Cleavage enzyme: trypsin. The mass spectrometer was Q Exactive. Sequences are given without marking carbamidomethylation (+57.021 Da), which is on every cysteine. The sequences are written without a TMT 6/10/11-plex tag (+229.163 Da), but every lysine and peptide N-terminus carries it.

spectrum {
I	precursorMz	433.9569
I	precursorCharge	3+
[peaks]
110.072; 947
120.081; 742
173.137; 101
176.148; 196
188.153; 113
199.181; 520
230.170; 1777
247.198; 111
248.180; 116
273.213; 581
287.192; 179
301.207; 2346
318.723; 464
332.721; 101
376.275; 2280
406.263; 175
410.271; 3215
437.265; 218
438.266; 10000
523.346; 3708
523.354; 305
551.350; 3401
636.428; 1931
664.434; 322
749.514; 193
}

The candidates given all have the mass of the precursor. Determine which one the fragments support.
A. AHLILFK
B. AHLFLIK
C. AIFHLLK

Candidate A.

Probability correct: 95%
What each peak is:
ion	m/z
y1	376.275
y2	523.346
y3	636.428
y4	749.514
b1	301.207
b2	438.266
b3	551.350
b4	664.434
b4^2+	332.721
a1	273.213
a2	410.271
a3	523.354
Imm-H	110.072
Imm-F	120.081
intact tag	230.170